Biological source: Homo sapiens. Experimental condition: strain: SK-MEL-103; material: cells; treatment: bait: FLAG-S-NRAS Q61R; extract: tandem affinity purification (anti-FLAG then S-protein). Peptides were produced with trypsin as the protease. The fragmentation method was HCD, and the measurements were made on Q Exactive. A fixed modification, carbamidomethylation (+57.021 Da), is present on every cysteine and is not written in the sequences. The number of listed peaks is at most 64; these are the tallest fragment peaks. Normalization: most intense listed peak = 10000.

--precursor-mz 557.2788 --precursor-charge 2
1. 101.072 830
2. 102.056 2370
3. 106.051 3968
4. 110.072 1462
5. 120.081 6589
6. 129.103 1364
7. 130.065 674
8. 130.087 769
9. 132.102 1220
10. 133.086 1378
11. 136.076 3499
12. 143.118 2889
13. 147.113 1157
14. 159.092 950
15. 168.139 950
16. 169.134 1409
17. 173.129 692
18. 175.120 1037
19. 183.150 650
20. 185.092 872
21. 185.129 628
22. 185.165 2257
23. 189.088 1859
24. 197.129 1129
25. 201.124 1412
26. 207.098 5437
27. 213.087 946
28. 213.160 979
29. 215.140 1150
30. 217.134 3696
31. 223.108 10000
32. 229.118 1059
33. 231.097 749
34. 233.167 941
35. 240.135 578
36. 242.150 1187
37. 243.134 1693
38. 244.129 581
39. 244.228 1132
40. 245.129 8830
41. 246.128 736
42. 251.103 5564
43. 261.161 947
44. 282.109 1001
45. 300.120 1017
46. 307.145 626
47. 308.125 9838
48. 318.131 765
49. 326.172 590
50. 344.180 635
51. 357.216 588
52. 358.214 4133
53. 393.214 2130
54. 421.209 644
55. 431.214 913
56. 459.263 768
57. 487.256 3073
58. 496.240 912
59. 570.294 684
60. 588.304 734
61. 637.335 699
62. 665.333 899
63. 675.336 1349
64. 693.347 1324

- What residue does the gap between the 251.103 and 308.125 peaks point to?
  Gap of 57.022 observed, consistent with residue mass 57.021 for glycine (G).

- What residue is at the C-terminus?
  S, that is, serine.

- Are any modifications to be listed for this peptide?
  The answer is no.

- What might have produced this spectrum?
  SYGIPFIETS [0.99]

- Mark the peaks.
  y1 106.05 | y2 207.10 | y6 693.35 | b2 251.10 | b3 308.13 | b4 421.21 | b6 665.33 | y2-H2O 189.09 | y3-H2O 318.13 | y4-H2O 431.21 | y6-H2O 675.34 | a2 223.11 | a4 393.21 | a6 637.34 | internal-ET-H2O 213.09 | internal-IE-CO 215.14 | internal-PF-CO 217.13 | internal-ET 231.10 | internal-FI-CO 233.17 | internal-IE 243.13 | internal-PF 245.13 | internal-FI 261.16 | internal-IET-H2O 326.17 | internal-IET 344.18 | internal-IPF 358.21 | internal-PFIE 487.26 | internal-PFIET 588.30 | immonium E 102.06 | immonium F 120.08 | immonium Y 136.08